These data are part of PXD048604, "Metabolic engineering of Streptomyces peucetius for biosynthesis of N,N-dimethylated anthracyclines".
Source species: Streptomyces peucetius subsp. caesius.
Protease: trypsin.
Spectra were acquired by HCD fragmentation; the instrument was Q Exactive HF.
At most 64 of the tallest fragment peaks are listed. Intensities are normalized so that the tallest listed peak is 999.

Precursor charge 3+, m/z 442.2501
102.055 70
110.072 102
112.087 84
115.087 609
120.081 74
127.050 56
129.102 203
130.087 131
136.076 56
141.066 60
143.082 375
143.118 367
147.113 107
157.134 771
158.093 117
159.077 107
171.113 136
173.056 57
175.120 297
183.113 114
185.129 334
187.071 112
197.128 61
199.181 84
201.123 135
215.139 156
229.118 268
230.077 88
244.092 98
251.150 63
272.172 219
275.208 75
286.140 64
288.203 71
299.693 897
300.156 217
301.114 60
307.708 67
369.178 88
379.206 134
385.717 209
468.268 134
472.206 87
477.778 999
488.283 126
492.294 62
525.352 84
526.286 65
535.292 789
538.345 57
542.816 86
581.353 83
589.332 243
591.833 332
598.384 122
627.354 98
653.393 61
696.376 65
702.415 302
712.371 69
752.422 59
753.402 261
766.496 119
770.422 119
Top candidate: AALDALGDLGRPR
Conf.: almost certain
Close rivals: n/a
Elemental formula: C56H97N19O18
Calculated mass: 1323.7259 Da
Bond coverage: 8 of 12
Species: Streptomyces peucetius
Measured neutral mass: 1323.728 Da
Residues the ladder does not order: A5-L6, G7-D8, L9-R11
Peaks accounted for: imm(R-NH3) 112.09, a2 115.09, b2 143.08, internal LG-CO 143.12, internal AL-CO 157.13, y1-NH3 158.09, internal DA-CO 159.08, internal LG 171.11, internal GD 173.06, y1 175.12, internal AL 185.13, internal DA 187.07, internal LD-CO 201.12, internal LD 229.12, y2 272.17, internal LGD 286.14, y5²⁺ 299.69, internal ALD 300.16, y7²⁺ 385.72, y4-NH3 468.27, y9²⁺ 477.78, y10-H2O²⁺ 526.29, y10²⁺ 535.29, y5-NH3 581.35, y11²⁺ 591.83, y5 598.38, y12²⁺ 627.35, y6-NH3 696.38, y7-H2O 752.42, y7-NH3 753.40, y7 770.42